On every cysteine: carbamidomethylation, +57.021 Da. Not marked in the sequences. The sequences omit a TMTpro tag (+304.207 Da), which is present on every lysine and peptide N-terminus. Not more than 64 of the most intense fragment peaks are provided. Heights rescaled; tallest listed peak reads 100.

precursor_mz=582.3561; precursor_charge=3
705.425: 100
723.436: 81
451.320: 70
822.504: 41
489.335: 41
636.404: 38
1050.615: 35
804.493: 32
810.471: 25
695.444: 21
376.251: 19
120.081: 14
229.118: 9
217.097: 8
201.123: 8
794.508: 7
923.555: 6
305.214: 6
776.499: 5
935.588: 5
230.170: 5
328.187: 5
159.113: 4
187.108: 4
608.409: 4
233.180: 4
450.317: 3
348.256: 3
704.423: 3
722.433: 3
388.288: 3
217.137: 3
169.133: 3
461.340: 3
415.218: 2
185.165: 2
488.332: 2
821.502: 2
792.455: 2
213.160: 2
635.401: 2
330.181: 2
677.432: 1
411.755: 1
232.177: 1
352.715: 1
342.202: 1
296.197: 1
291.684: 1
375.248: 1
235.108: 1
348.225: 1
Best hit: AIFSVLDLMK (99%)
Monoisotopic mass: 1744.0454 Da; Error: +0.6 ppm; Cleavages seen: 9 of 9; Source protein: T-complex 11 like 1 (Tcp11l1, A0A8I5ZPS2); Position in protein: 214-223; Taxon: Rattus norvegicus; Neutral mass: 1744.046 Da; Order not shown by the fragments: none
Identified fragments:
705.425: 100 = b4-H2O
723.436: 81 = b4
451.320: 70 = y1
822.504: 41 = b5
489.335: 41 = b2
636.404: 38 = b3
1050.615: 35 = b7
804.493: 32 = b5-H2O
810.471: 25 = y4
695.444: 21 = y3
376.251: 19 = b1
120.081: 14 = imm(F)
229.118: 9 = int(LD)
217.097: 8 = int(FS-H2O)
201.123: 8 = int(LD-CO)
794.508: 7 = a5
923.555: 6 = y5
305.214: 6 = whole tag
776.499: 5 = unknown
935.588: 5 = b6
230.170: 5 = unknown
328.187: 5 = int(VLD)
159.113: 4 = int(SV-CO)
187.108: 4 = int(SV)
608.409: 4 = a3
233.180: 4 = unknown
450.317: 3 = unknown
348.256: 3 = a1
704.423: 3 = unknown
722.433: 3 = unknown
388.288: 3 = unknown
217.137: 3 = unknown
169.133: 3 = unknown
461.340: 3 = a2
415.218: 2 = int(SVLD)
185.165: 2 = int(VL-CO)
488.332: 2 = unknown
821.502: 2 = unknown
792.455: 2 = y4-H2O
213.160: 2 = int(VL)
635.401: 2 = unknown
330.181: 2 = unknown
677.432: 1 = y3-H2O
411.755: 1 = unknown
232.177: 1 = unknown
352.715: 1 = unknown
342.202: 1 = int(LDL)
296.197: 1 = unknown
291.684: 1 = y2 2+
375.248: 1 = unknown
235.108: 1 = int(FS)
348.225: 1 = y3 2+

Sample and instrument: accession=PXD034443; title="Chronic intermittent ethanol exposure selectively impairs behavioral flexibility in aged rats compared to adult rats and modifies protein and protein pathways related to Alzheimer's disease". Biological source: Rattus norvegicus. The sample: material: hippocampus; time: aged (70 weeks old at start); tmt mix: ethanol gavage and water gavage rats; fraction: 2. The enzyme used for digestion was trypsin. Instrument used: Q Exactive HF.